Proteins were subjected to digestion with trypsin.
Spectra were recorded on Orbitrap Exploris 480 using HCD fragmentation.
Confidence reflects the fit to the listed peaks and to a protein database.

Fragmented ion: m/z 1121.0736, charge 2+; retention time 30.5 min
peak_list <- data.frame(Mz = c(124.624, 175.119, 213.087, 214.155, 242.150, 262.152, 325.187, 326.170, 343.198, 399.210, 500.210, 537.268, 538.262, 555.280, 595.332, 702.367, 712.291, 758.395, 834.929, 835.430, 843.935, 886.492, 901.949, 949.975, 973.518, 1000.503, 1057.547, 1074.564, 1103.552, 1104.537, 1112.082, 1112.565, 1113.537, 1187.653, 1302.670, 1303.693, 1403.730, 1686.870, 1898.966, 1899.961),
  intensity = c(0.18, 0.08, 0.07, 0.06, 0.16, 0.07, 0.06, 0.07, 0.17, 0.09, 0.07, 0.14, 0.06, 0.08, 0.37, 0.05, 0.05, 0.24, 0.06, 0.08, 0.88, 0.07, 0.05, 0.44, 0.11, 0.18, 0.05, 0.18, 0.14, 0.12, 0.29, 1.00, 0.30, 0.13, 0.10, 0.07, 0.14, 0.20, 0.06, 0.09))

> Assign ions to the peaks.
y1 (175.119), y2 (262.152), y3 (399.210), y5 (595.332), y6 (758.395), y7 (886.492), y8 (973.518), y9 (1074.564), y10 (1187.653), y11 (1302.670), y12 (1403.730), y12++ (702.367), y14 (1686.870), y14++ (843.935), y16++ (949.975), y17++ (1000.503), b2 (242.150), b3 (343.198), b5 (555.280), y9-NH3 (1057.547), y14-H2O++ (834.929), y14-NH3++ (835.430), b3-H2O (325.187), b3-NH3 (326.170), b5-H2O (537.268), a2 (214.155), prec-NH3++ (1112.565), internal-PD (213.087), internal-PDPWTD (712.291)

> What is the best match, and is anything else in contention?
1. QLTPDPWTDITSKYPVHSR (prob. 0.99)

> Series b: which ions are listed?
b2, b3 and b5.